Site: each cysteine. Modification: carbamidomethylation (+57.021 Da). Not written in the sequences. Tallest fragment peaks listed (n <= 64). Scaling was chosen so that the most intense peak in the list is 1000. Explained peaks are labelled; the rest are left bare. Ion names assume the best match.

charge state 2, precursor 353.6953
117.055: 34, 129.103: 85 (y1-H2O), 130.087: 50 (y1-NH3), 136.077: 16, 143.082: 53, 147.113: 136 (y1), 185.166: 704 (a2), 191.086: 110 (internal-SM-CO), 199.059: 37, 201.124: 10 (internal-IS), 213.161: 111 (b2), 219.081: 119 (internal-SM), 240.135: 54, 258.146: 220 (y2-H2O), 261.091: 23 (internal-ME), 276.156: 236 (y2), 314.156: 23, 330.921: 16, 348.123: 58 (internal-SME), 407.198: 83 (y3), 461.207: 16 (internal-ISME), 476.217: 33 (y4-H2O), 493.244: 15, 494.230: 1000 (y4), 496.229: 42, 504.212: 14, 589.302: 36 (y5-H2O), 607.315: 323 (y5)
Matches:
  VISMEK - firm
Calculated mass: 705.3731 Da
Explained intensity: 92%
Measured neutral mass: 705.376 Da
Order taken from the database: none

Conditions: Organism of origin: Homo sapiens. Proteolysis was carried out with trypsin. Fragmented by HCD.